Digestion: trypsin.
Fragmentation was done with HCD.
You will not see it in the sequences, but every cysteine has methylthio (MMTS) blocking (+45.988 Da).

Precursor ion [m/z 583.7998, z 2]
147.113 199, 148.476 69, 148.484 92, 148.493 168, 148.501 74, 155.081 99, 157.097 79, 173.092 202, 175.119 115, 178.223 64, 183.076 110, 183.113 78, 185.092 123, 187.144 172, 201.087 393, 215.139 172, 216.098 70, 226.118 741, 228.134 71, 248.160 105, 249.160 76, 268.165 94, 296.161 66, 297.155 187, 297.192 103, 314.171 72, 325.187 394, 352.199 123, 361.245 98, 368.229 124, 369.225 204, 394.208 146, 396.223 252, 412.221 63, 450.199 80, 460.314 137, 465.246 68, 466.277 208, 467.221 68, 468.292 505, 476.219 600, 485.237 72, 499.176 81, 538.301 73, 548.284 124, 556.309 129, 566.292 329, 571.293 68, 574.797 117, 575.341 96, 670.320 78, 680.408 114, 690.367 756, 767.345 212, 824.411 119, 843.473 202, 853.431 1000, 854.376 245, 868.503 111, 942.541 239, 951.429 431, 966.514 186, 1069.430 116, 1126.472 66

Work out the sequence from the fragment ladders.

Precursor at m/z 583.7998 and 2+, hence neutral mass 1165.585 Da.

For the y series, read from the C-terminus and start from water plus a proton (19.018):
y1 147.113: +128.095 = K
y2 248.160: +101.047 = T
y3 361.245: +113.085 = L/I
y4 460.314: +99.069 = V
y5 575.341: +115.027 = D
y6 690.367: +115.026 = possibly D
y7 853.431: +163.064 = Y
y8 966.514: +113.083 = L/I
End of the y ladder to MH+: 200.08 = possibly A + E

In the b series, reading runs from the N-terminus and begins at a proton (1.007):
b2 201.087: +200.080 = possibly A + E
b3 314.171: +113.084 = L/I

Together the steps give [200.080]LY[115.026]DVLTK, with each open stretch written as its mass. I and L are not distinguished.

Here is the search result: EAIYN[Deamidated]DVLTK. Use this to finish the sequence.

Gap 200.080 -> EA (200.080)
Gap 115.026 -> N[Deamidated] (115.027)
Whole peptide: calculated 1165.587 Da, measured 1165.585.

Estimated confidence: 0.99
What each peak is:
y7+ 853.43
y6+ 690.37
b2+ 201.09
a2+ 173.09
y1+ 147.11
y8+ 966.51
y4+ 460.31
parent-H2O++ 574.80
b2-H2O+ 183.08
y2+ 248.16
y3+ 361.25
y5+ 575.34
b3+ 314.17
b3-H2O+ 296.16